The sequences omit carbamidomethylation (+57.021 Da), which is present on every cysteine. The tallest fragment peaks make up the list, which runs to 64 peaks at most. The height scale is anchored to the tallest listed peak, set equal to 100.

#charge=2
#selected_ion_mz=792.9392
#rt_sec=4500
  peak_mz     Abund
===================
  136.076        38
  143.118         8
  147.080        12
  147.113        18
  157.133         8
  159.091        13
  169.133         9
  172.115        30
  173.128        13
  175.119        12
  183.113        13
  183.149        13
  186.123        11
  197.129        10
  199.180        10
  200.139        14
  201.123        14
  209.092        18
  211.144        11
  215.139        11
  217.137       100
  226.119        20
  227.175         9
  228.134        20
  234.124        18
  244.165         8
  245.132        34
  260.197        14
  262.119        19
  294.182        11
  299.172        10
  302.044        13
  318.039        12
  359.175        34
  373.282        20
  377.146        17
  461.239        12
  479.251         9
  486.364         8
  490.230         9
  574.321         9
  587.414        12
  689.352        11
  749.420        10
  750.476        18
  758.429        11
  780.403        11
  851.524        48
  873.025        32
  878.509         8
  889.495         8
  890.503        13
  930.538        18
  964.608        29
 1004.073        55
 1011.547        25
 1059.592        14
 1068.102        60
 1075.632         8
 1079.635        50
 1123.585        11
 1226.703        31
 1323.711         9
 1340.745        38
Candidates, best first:
- MLNFDITYTILLK | 99%
Modified residues: none | Cleavages seen: 11 of 12 | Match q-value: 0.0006 | Neutral mass: 1583.864 Da | Order not shown by the fragments: M1-L2
Matched peaks:
- Y immonium, 136.08
- y1, 147.11
- int. IT-H2O, 197.13
- int. IL-CO, 199.18
- int. LN-CO, 200.14
- int. IT, 215.14
- a2, 217.14
- int. IL, 227.18
- int. LN, 228.13
- int. NF-CO, 234.12
- b2, 245.13
- y2, 260.20
- int. NF, 262.12
- b3, 359.18
- y3, 373.28
- int. NFD, 377.15
- int. ITYT, 479.25
- y4, 486.36
- int. LNFD, 490.23
- y5, 587.41
- y6, 750.48
- y7, 851.52
- y8, 964.61
- y9, 1079.64
- y10, 1226.70
- y11-NH3, 1323.71
- y11, 1340.75

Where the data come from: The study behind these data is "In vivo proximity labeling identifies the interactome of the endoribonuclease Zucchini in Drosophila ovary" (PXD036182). The sample was sourced from Drosophila melanogaster. The sample: material: ovary; genotype: transgenic Zucchini-TurboID; treatment: bait: Zucchini-TurboID; extract: streptavidin-enriched biotinylated peptides. The peptides come from proteins digested with trypsin. Fragmentation was carried out by HCD, with Orbitrap Eclipse as the instrument.